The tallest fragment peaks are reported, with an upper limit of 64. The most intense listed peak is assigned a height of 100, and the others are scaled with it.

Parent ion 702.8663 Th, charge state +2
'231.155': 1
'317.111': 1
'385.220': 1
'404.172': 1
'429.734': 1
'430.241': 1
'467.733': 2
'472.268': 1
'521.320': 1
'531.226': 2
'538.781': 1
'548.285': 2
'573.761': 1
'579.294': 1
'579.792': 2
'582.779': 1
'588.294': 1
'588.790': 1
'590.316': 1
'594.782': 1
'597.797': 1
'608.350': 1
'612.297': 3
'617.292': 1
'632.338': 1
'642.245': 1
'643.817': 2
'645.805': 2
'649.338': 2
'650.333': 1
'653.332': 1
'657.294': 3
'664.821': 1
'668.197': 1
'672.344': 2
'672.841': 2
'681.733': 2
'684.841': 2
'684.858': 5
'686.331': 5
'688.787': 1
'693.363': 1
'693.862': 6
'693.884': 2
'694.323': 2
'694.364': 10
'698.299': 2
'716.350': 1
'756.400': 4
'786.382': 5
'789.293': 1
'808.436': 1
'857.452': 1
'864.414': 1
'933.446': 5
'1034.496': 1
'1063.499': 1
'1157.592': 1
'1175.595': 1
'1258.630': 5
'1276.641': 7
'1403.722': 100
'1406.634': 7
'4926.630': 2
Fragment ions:
| m/z | ion |
|---|---|
| 385.22 | y3 |
| 548.29 | y4 |
| 649.34 | y5 |
| 786.38 | y6 |
| 933.45 | y7 |
| 1175.60 | y9 |
| 588.29 | y9^2 |
| 1276.64 | y10 |
| 472.27 | b4 |
| 756.40 | b6 |
| 857.45 | b7 |
| 1157.59 | b9 |
| 579.29 | b9^2 |
| 1258.63 | b10 |
| 579.79 | y9-NH3^2 |
| 693.86 | precursor-H2O^2 |
| 694.36 | precursor-NH3^2 |
| 588.79 | y9^2+i |
Interpretation: KTIEFHTYHTK, 99%
Modified residues: none
Formula: C65H97N17O18
Explained intensity: 25%
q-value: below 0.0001

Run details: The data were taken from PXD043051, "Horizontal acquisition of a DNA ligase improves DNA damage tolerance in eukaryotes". Source species: Adineta vaga. Sample conditions: material: whole animal soluble protein extract. The peptides result from digestion with trypsin. Mass spectrometer used: timsTOF Pro.